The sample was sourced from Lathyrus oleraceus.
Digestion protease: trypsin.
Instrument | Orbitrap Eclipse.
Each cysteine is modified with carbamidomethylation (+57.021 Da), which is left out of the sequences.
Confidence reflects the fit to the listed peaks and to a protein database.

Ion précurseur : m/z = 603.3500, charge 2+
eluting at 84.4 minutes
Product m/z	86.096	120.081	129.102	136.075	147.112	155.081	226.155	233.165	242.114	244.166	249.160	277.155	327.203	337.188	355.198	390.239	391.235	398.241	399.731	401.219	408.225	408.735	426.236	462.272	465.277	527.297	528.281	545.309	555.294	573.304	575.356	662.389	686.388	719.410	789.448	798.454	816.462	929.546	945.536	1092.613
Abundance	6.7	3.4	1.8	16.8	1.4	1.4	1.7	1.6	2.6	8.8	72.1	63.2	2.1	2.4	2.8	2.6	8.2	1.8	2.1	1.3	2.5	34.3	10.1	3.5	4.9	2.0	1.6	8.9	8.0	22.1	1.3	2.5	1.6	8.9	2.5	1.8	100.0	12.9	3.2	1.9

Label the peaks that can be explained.
imm. L/I 86.096 | imm. F 120.081 | y1-H2O 129.102 | imm. Y 136.075 | y1 147.112 | internal-PG 155.081 | y2-H2O 226.155 | internal-PGS 242.114 | y2 244.166 | a2 249.160 | b2 277.155 | internal-IPGS 355.198 | b3 390.239 | y3 391.235 | y8-H2O(2+) 399.731 | y8(2+) 408.735 | internal-PGSLA 426.236 | y4 462.272 | y9(2+) 465.277 | internal-PGSLAF 573.304 | y5 575.356 | y6 662.389 | y7 719.410 | y8-H2O 798.454 | y8 816.462 | y9 929.546 | y10 1092.613

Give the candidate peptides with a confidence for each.
LYIPGSLAFPK (99%)